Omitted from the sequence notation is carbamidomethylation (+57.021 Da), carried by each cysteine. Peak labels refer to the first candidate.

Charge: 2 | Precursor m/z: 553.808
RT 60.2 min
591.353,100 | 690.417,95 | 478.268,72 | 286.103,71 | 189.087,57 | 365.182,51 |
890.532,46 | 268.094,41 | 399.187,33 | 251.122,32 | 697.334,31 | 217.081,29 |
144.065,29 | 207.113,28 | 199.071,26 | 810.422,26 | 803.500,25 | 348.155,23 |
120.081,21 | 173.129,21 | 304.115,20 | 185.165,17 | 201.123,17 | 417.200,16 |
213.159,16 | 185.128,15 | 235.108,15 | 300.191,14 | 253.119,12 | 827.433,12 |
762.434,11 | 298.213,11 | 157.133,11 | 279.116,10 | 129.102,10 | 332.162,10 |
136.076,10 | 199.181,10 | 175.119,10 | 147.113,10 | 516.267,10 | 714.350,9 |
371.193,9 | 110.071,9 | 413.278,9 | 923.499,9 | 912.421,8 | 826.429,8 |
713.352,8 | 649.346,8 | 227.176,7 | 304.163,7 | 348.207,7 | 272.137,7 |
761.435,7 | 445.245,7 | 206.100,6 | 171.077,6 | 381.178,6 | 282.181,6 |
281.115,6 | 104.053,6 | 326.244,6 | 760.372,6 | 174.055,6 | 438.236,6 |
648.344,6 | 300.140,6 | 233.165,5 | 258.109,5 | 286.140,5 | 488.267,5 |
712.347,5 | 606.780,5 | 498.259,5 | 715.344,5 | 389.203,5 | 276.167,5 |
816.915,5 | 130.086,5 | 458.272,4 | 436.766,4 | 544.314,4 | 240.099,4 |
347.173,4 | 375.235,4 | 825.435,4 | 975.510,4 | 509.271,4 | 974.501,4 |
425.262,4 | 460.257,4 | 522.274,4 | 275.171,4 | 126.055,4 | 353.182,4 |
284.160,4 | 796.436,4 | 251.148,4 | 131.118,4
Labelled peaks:
m/z 147.113: y1
m/z 365.182: y2
m/z 478.268: y3
m/z 591.353: y4
m/z 690.417: y5
m/z 803.500: y6
m/z 890.532: y7
m/z 217.081: b2
m/z 304.115: b3
m/z 417.200: b4
m/z 516.267: b5
m/z 129.102: y1-H2O
m/z 130.086: y1-NH3
m/z 347.173: y2-H2O
m/z 348.155: y2-NH3
m/z 460.257: y3-H2O
m/z 436.766: y7-H2O++
m/z 199.071: b2-H2O
m/z 286.103: b3-H2O
m/z 399.187: b4-H2O
m/z 498.259: b5-H2O
m/z 189.087: a2
m/z 389.203: a4
m/z 173.129: internal-SL-CO
m/z 185.165: internal-LV-CO
m/z 199.181: internal-IL-CO
m/z 201.123: internal-SL
m/z 213.159: internal-LV
m/z 227.176: internal-IL
m/z 282.181: internal-SLV-H2O
m/z 300.191: internal-SLV
m/z 304.163: internal-LW(diox)-CO
m/z 326.244: internal-LVI
m/z 332.162: internal-LW(diox)
m/z 413.278: internal-SLVI
m/z 445.245: internal-ILW(diox)
m/z 544.314: internal-VILW(diox)
Peptide call: DTSLVILW(diox)K (highly likely, 90%)
PTMs: dioxidation on W8
Elemental formula: C51H83N11O16
Calculated monoisotopic mass: 1105.6019 Da
Explained intensity: 60%

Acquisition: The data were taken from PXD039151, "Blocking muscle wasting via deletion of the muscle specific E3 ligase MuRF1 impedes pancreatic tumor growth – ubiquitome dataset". Origin (species): Mus musculus. The sample: material: tibialis anterior muscle (pooled); extract: diGly (K-ε-GG) ubiquitin remnant peptide enrichment. Digested with trypsin. Instrument: Orbitrap Fusion Lumos (fragmentation by HCD).